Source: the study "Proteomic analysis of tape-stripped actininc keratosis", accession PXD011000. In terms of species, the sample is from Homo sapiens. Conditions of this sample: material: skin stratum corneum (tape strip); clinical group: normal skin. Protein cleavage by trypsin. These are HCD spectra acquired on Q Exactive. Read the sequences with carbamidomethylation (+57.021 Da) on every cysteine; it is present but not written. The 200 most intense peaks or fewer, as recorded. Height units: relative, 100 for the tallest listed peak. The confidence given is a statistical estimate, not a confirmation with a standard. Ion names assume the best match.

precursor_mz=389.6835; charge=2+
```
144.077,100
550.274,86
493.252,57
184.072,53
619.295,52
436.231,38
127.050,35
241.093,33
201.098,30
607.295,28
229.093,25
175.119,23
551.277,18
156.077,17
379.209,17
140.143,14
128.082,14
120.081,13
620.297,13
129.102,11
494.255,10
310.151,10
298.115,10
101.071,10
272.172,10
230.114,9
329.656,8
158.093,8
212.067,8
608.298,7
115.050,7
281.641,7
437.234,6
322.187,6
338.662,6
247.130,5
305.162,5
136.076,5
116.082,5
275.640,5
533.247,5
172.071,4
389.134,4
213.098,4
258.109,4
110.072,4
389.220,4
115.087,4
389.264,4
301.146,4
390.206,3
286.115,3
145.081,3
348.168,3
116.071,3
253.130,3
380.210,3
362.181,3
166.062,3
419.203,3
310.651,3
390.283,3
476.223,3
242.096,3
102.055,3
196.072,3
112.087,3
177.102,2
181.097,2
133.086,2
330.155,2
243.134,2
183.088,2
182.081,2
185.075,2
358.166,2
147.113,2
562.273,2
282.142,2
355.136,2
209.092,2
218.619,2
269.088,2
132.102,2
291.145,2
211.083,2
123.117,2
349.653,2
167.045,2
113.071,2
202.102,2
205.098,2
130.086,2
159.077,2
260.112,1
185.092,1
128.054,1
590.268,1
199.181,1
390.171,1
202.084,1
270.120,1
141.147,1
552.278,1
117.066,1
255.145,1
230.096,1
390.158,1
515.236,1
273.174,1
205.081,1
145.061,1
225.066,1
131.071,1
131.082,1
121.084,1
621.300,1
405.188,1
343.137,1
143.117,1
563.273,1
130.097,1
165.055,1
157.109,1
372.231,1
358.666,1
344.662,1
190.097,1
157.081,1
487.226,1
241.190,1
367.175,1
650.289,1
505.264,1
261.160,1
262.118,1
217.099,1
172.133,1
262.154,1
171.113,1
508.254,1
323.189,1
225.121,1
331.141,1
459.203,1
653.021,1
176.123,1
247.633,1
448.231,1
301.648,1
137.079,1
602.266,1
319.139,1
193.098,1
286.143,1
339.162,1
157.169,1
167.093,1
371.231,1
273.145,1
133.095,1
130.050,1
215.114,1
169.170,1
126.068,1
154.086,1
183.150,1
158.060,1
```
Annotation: imm. R-NH3 = 112.087 | b2 = 115.050 | imm. F = 120.081 | imm. F 13C = 121.084 | a3 = 144.077 | a3 13C = 145.081 | y1-H2O = 157.109 | y1-NH3 = 158.093 | b3 = 172.071 | y1 = 175.119 | y1 13C = 176.123 | internal-GF-CO = 177.102 | a4 = 201.098 | a4 13C = 202.102 | internal-GF = 205.098 | b4-H2O = 211.083 | b4 = 229.093 | b4 13C = 230.096 | y4^2 = 247.130 | y4^2 13C = 247.633 | internal-FN = 262.118 | y5^2 = 275.640 | b5 = 286.115 | internal-GFN = 319.139 | b6 = 343.137 | y3-NH3 = 419.203 | y3 = 436.231 | y3 13C = 437.234 | y4-NH3 = 476.223 | y4 = 493.252 | y4 13C = 494.255 | y5-NH3 = 533.247 | y5 = 550.274 | y5 13C = 551.277 | y5 13C2 = 552.278 | y6-NH3 = 590.268 | y6 = 607.295 | y6 13C = 608.298
Peptide candidates:
#1 GGGGGGFNR: highly likely
Modified residues: none
Elemental formula: C31H47N13O11
Mass error: +0.8 ppm
Bond coverage: 6 of 8
From protein: H/ACA ribonucleoprotein complex subunit 1 (GAR1, Q9NY12)
Protein positions: 14-22
Precursor neutral mass: 777.352 Da
Order not shown by the fragments: F7-N8